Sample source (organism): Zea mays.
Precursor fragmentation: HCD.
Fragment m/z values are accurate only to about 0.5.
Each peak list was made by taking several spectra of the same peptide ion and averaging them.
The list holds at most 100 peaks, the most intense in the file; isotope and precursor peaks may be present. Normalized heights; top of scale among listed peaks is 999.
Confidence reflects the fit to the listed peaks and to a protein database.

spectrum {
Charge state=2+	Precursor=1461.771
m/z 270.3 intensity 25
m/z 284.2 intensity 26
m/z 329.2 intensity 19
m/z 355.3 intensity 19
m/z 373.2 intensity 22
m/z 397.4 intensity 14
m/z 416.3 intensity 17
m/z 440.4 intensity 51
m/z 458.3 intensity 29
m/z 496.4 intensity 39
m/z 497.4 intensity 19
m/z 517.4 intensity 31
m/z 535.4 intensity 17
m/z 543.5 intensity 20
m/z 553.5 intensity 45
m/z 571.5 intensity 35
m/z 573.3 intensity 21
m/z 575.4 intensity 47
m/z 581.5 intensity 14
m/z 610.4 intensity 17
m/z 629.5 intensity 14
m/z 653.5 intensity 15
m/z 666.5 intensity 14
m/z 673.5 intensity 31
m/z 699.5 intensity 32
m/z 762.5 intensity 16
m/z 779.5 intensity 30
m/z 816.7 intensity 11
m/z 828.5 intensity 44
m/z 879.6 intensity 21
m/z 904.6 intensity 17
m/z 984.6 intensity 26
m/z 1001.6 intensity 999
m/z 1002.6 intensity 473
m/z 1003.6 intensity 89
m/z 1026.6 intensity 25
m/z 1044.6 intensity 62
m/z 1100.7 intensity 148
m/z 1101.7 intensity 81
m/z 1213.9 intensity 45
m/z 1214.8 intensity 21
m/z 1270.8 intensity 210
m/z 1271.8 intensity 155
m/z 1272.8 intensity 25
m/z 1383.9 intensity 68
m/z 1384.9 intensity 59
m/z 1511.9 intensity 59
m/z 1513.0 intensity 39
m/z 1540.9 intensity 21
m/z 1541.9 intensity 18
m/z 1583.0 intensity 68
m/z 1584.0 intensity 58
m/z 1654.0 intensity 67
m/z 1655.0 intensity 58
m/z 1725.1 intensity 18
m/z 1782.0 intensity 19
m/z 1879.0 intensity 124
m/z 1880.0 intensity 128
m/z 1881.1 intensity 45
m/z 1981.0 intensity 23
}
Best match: AVLSSLQEDTPGAAAQIGLVPC[Carbamidomethyl]AVGGTAIR
Estimated probability: 0.99
Modifications: carbamidomethylation on C22 | Formula: C125H212N36O42S | Calculated monoisotopic mass: 2921.5281 Da | Share of listed intensity explained: 84% | Backbone bonds with an ion: 18 of 29
Assigned peaks: 270.3 is y2-H2O, 284.2 is b3, 440.4 is b5-H2O, 458.3 is b5, 517.4 is y5, 543.5 is a6, 553.5 is b6-H2O, 571.5 is b6, 673.5 is y7, 699.5 is b7, 828.5 is b8, 904.6 is y9, 984.6 is y10-NH3, 1001.6 is y10, 1002.6 is y10 iso1, 1026.6 is b10-H2O, 1044.6 is b10, 1100.7 is y11, 1101.7 is y11 iso1, 1213.9 is y12, 1214.8 is y12 iso1, 1270.8 is y13, 1271.8 is y13 iso1, 1383.9 is y14, 1384.9 is y14 iso1, 1511.9 is y15, 1513.0 is y15 iso1, 1583.0 is y16, 1584.0 is y16 iso1, 1654.0 is y17, 1655.0 is y17 iso1, 1782.0 is y19, 1879.0 is y20, 1880.0 is y20 iso1